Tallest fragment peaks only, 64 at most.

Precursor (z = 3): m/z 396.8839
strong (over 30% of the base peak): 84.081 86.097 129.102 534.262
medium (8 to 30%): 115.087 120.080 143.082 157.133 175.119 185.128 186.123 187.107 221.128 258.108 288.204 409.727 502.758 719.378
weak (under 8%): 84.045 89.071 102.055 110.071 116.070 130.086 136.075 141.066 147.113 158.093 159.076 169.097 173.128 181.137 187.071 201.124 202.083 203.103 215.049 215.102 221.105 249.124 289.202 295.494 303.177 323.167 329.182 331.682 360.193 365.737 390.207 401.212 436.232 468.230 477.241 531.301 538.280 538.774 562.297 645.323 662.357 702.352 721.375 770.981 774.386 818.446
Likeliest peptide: LAADVGKGSSQR - 0.99
Modified residues: none
Error: +3.4 ppm
Share of listed intensity explained: 68%
Bond coverage: 10 of 11
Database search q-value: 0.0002
From protein: ADP/ATP translocase 1 (Slc25a4, P48962)
Species: Mus musculus
Measured neutral mass: 1187.630 Da
Stretches of unproven order: A3-D4
Matched peaks:
175.119 y1
303.177 y2
390.207 y3
477.241 y4
534.262 y5
662.357 y6
331.682 y6++
719.378 y7
360.193 y7++
818.446 y8
409.727 y8++
502.758 y10++
538.280 y11++
185.128 b2
158.093 y1-NH3
323.167 y6-NH3++
702.352 y7-NH3
401.212 y8-NH3++
157.133 a2
115.087 internal-AA-CO
143.082 internal-AA
159.076 internal-AD-CO
186.123 internal-GK
187.071 internal-AD
187.107 internal-DV-CO
215.102 internal-DV
258.108 internal-AAD
84.045 imm Q-NH3
84.081 imm K-NH3
86.097 imm L/I

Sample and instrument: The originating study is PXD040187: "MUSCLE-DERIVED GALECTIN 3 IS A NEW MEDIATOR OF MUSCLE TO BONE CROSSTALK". Sample source (organism): Mus musculus. The sample was digested using trypsin. What were the spectra measured on? Q Exactive.